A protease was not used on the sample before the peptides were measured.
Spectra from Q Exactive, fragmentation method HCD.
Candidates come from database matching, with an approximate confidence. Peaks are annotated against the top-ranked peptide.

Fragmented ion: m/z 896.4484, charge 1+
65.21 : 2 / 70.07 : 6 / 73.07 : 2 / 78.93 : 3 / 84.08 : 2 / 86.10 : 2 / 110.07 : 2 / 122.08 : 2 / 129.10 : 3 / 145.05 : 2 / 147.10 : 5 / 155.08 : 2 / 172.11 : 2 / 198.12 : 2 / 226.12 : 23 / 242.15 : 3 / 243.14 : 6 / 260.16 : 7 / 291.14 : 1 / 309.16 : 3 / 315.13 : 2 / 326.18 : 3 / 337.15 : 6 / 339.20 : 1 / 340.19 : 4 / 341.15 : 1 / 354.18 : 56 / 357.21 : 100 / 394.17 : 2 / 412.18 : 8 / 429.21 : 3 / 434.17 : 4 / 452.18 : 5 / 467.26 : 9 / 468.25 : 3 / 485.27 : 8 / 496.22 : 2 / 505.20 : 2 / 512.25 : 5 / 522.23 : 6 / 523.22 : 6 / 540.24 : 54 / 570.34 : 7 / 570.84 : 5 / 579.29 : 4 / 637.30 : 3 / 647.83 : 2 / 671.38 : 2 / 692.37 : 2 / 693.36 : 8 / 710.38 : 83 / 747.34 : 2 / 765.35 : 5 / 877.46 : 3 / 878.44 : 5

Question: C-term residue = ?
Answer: L/I, leucine or isoleucine.

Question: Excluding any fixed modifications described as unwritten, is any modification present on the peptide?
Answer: No, there is none to report.

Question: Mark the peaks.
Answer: y2 at 260.16 | y3 at 357.21 | y4 at 485.27 | y7 at 710.38 | b4 at 341.15 | b5 at 412.18 | b6 at 540.24 | b7 at 637.30 | b8 at 765.35 | y2-H2O at 242.15 | y3-H2O at 339.20 | y4-H2O at 467.26 | y4-NH3 at 468.25 | y7-NH3 at 693.36 | b5-H2O at 394.17 | b6-H2O at 522.23 | b6-NH3 at 523.22 | b8-H2O at 747.34 | a6 at 512.25 | parent-H2O at 878.44 | PG internal at 155.08 | QP-CO internal at 198.12 | QP internal at 226.12 | QPQ internal at 354.18 | PGAQPQ internal at 579.29 | immonium P at 70.07 | immonium L/I at 86.10

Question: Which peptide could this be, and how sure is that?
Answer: GEPGAQPQL
P(correct): 99%

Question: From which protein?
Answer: Aladin (AAAS, Q9NRG9), residues 449 to 457.